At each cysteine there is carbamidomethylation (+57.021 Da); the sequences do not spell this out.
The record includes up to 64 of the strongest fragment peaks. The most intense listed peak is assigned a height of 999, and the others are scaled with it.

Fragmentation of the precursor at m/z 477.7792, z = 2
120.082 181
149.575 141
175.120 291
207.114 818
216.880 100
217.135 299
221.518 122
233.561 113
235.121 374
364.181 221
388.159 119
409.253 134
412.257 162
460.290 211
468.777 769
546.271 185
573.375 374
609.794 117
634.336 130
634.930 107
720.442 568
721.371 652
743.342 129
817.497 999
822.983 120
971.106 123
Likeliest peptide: HPFLTALR
Match probability: 99%
PTMs: none | Calculated mass: 953.5447 Da | Precursor error: -0.9 ppm | Explained intensity: 55% | Cleavages seen: 5 of 7 | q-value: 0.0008 | Species: Trichoplusia ni | Measured neutral mass: 953.544 Da
Explained peaks: 120.08 -> F immonium; 175.12 -> y(1); 235.12 -> b(2); 364.18 -> b(3)-18; 409.25 -> y(7)(2+); 460.29 -> y(4); 468.78 -> parent-18(2+); 573.38 -> y(5); 720.44 -> y(6); 817.50 -> y(7)

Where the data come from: Species: Trichoplusia ni. Sample details: strain: High Five cells; material: purified recombinant human UBR4/KCMF1/CALM1 complex with copurified insect proteins; extract: HisTrap affinity and size-exclusion purification. The digesting enzyme was trypsin. Fragmentation was carried out by HCD, with Orbitrap Exploris 480 as the instrument.